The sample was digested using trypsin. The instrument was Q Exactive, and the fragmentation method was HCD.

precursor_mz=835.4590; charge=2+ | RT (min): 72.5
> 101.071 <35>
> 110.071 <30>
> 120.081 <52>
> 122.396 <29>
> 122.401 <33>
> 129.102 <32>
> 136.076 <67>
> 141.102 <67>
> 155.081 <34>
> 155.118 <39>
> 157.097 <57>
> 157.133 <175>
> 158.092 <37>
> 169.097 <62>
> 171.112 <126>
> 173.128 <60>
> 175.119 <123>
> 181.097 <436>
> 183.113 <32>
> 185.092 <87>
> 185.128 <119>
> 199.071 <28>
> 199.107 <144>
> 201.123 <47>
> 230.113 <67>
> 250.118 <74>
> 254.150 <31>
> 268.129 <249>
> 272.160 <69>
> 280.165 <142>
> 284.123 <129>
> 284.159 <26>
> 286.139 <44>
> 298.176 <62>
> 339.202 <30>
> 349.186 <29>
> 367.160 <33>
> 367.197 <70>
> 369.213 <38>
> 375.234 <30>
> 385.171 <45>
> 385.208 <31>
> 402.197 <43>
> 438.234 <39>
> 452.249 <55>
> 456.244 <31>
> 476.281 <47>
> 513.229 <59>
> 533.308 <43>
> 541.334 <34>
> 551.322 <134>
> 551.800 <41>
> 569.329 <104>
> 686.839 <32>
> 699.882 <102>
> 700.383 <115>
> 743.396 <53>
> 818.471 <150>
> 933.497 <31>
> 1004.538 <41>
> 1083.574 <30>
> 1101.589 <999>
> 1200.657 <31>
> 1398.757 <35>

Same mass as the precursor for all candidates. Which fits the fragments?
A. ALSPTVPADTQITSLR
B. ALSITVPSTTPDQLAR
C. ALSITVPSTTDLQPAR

ALSPTVPADTQITSLR, labeled A.

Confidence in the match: 99%
Explained peaks: Q immonium (101.07); int. PA-CO (141.10); int. SP-CO (157.10); a2 (157.13); y1-NH3 (158.09); int. PA (169.10); int. PT-CO (171.11); int. LS-CO (173.13); y1 (175.12); int. PT-H2O (181.10); int. LS-H2O (183.11); int. SP (185.09); b2 (185.13); int. PT (199.11); int. LS (201.12); int. TQ (230.11); b3-H2O (254.15); int. SPT-H2O (268.13); b3 (272.16); int. LSP-H2O (280.17); int. PAD (284.12); int. SPT (286.14); int. LSP (298.18); b4 (369.21); y3 (375.23); int. PADT (385.17); int. SPTV (385.21); b5-H2O (452.25); y4 (476.28); int. PADTQ (513.23); a6 (541.33); b6-H2O (551.32); b6 (569.33); y13^2 (699.88); y13^2 13C (700.38); y14^2 (743.40); y7 (818.47); y8 (933.50); y9 (1004.54); y10-H2O (1083.57); y10 (1101.59); y11 (1200.66); y13 (1398.76)